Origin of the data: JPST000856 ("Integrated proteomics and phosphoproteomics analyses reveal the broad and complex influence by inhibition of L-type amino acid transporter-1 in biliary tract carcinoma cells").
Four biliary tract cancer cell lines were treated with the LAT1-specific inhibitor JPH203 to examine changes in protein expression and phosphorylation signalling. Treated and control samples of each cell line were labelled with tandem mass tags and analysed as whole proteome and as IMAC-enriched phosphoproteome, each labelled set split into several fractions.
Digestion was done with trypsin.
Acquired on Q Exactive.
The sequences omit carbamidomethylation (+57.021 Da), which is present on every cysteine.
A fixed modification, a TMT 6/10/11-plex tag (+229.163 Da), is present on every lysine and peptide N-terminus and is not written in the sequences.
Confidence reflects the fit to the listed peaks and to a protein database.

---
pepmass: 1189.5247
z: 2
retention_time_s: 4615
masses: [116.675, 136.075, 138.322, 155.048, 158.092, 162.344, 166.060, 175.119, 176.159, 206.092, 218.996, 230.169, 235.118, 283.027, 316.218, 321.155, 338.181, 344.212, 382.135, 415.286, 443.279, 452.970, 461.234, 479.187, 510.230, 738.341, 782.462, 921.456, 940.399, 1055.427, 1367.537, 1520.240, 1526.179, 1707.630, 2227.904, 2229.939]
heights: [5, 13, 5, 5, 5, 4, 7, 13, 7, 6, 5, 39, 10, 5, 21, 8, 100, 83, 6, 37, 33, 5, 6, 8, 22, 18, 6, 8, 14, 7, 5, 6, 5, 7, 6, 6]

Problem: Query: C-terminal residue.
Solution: The residue is arginine (R).

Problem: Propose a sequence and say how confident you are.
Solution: NVPHEDICEDSDIDGDYR [high]

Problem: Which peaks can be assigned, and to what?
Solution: 136.08: imm(Y), 158.09: y1-NH3, 175.12: y1, 230.17: cleaved tag, 235.12: PH internal, 316.22: a1, 321.16: y2-NH3, 338.18: y2, 344.21: b1, 382.14: HED internal, 415.29: a2, 443.28: b2, 479.19: PHED internal, 510.23: y4, 738.34: y6, 921.46: b6, 940.40: y8, 1055.43: y9

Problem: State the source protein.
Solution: Importin subunit alpha-3 (KPNA4, O00629), residues 50 to 67.

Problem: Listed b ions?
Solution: b1, b2 and b6.

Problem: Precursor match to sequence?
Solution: The expected m/z is 1189.5238, making the error +0.7 ppm.

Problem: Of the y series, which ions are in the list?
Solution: y1, y2, y4, y6, y8 and y9.